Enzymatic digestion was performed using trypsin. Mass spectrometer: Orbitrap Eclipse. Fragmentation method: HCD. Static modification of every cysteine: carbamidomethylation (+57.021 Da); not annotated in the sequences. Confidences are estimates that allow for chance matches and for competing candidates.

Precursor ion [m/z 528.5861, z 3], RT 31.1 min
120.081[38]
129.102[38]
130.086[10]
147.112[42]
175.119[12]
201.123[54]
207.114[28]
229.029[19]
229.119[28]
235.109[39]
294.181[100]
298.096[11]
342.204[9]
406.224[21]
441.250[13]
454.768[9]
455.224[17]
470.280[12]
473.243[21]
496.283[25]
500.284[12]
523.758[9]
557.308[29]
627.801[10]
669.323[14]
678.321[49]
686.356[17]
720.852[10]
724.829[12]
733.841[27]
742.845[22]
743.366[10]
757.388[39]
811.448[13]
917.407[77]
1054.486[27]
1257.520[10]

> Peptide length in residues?
It contains 14 residues.

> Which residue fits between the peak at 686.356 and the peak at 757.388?
The spacing comes out at 71.032. That corresponds to alanine (A), residue mass 71.037.

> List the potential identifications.
VETSLHCAESPTPR, probability 99%

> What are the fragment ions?
175.119 y1, 470.280 y4, 557.308 y5, 686.356 y6, 757.388 y7, 917.407 y8, 1054.486 y9, 627.801 y11^2, 678.321 y12^2, 742.845 y13^2, 229.119 b2, 669.323 y6-NH3, 733.841 y13-H2O^2, 201.123 a2, 298.096 internal-HC